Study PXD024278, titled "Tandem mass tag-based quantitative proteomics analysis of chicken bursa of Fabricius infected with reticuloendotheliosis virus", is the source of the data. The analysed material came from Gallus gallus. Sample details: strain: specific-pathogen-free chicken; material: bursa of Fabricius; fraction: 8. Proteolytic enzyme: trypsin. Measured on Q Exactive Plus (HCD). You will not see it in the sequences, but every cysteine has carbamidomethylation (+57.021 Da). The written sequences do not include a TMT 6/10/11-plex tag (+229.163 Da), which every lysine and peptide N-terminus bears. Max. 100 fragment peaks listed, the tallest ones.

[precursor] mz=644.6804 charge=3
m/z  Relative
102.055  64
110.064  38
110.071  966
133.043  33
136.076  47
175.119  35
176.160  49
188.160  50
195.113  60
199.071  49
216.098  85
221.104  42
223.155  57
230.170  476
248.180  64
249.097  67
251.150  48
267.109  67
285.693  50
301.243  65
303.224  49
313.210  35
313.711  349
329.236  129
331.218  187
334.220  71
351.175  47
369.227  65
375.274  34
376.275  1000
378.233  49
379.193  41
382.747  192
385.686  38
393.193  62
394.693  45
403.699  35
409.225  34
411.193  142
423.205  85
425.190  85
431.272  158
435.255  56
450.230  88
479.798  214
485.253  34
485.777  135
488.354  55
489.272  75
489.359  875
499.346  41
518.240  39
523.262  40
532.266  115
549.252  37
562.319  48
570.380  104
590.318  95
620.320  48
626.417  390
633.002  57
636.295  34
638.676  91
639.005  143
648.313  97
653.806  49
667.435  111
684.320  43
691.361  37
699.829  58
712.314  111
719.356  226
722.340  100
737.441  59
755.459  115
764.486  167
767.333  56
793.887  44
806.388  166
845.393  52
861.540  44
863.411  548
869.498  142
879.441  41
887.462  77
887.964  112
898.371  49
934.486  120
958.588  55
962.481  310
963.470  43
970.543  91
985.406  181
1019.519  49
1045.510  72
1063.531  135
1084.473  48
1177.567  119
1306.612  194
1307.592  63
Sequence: VCTESGVTNEHLK (prob. 99%)
Modified residues: only the fixed ones | Formula: C76[13C]8H140N20[15N]2O27S | Monoisotopic mass: 1931.0188 Da | Share of listed intensity explained: 66% | Backbone bonds with an ion: 12 of 12 | Protein match: SET binding factor 1 (SBF1, A0A1D5PEM8) | Species: Gallus gallus | Stretches of unproven order: none
Fragment assignments: {"376.275": "y1", "489.359": "y2", "626.417": "y3", "313.711": "y3++", "755.459": "y4", "378.233": "y4++", "869.498": "y5", "435.255": "y5++", "970.543": "y6", "485.777": "y6++", "329.236": "b1", "489.272": "b2", "590.318": "b3", "719.356": "b4", "806.388": "b5", "863.411": "b6", "962.481": "b7", "1063.531": "b8", "1177.567": "b9", "1306.612": "b10", "722.340": "b11++", "737.441": "y4-H2O", "369.227": "y4-H2O++", "793.887": "y12-NH3++", "845.393": "b6-H2O", "1045.510": "b8-H2O", "301.243": "a1", "562.319": "a3", "691.361": "a4", "934.486": "a7", "638.676": "parent-H2O+++", "639.005": "parent-NH3+++", "216.098": "TN internal", "223.155": "HL-CO internal", "249.097": "EH-H2O internal", "251.150": "HL internal", "267.109": "EH internal", "102.055": "E immonium", "110.071": "H immonium", "133.043": "C(cam) immonium", "230.170": "intact tag"}